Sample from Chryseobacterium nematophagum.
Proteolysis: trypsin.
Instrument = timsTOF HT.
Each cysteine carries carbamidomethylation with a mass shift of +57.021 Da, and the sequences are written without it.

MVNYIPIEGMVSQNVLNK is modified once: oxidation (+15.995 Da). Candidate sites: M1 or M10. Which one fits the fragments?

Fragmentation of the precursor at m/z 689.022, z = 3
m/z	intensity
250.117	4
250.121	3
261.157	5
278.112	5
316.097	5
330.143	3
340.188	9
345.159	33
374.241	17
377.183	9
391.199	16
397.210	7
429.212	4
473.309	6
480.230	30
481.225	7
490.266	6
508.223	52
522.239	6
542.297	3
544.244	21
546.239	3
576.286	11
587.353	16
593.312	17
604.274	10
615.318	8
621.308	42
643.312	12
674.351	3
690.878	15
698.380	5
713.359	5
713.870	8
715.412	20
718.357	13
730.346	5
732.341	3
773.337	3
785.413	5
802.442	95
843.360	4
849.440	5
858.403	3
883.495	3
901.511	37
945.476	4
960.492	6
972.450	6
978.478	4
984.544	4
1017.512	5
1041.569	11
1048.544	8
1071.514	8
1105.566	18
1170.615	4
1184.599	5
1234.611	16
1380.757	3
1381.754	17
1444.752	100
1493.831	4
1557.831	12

The site that agrees with b4 at 508.223, b5 at 621.308 and y13 at 1444.752 is M10 and not M1. Modified at M10: MVNYIPIEGM(+15.99)VSQNVLNK.

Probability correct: 99%
Fragment ions: internal-NY-CO = 250.12, y2 = 261.16, internal-NY = 278.11, internal-SQN = 330.14, internal-PIE = 340.19, b3 = 345.16, y3 = 374.24, internal-VNY = 377.18, internal-NYI = 391.20, internal-PIEG = 397.21, internal-VSQN = 429.21, y4 = 473.31, a4 = 480.23, internal-VNYI = 490.27, b4 = 508.22, internal-PIEGM(+15.99) = 544.24, y5 = 587.35, a5 = 593.31, b5-NH3 = 604.27, b5 = 621.31, internal-PIEGM(+15.99)V = 643.31, y12++ = 674.35, y6-NH3 = 698.38, y13-H2O++ = 713.87, y6 = 715.41, b6 = 718.36, y7-NH3 = 785.41, y7 = 802.44, y8-H2O = 883.50, y8 = 901.51, b8 = 960.49, y9-CH4SO = 984.54, b9 = 1017.51, y10-CH4SO = 1041.57, y9 = 1048.54, y10 = 1105.57, y11-CH4SO = 1170.62, y11 = 1234.61, y13-CH4SO = 1380.76, y13 = 1444.75, y14-CH4SO = 1493.83, y14 = 1557.83